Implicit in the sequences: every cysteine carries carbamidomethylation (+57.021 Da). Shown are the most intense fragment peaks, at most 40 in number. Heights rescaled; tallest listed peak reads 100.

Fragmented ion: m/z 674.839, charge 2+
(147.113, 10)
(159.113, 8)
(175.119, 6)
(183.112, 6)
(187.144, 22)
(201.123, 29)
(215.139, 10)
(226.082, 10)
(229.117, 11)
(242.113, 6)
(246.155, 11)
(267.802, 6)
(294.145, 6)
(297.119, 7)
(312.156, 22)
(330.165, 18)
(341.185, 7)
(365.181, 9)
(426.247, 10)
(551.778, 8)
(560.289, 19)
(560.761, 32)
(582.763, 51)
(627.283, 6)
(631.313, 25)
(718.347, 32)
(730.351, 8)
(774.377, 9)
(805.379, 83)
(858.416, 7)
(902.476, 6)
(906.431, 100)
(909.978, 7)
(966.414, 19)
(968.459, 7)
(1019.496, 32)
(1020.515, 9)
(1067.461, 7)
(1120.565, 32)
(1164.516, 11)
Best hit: EVTLTSSAQGEAR
Probability correct: 99%
Neutral mass: 1347.663 Da
Annotated peaks:
| m/z | ion |
|---|---|
| 175.119 | y1 |
| 187.144 | int(TL-CO) |
| 201.123 | a2 |
| 215.139 | int(TL) |
| 229.117 | b2 |
| 246.155 | y2 |
| 312.156 | b3-H2O |
| 330.165 | b3 |
| 551.778 | y11-H2O^2+ |
| 631.313 | y6 |
| 718.347 | y7 |
| 805.379 | y8 |
| 906.431 | y9 |
| 1120.565 | y11 |

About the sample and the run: The sample was obtained from Homo sapiens. Sample conditions: strain: NB4; material: cells; medium: RPMI-1640; method: label-free nanoLC-MS/MS, Q Exactive, Top10 HCD. Digest: trypsin. Fragmentation mode: HCD.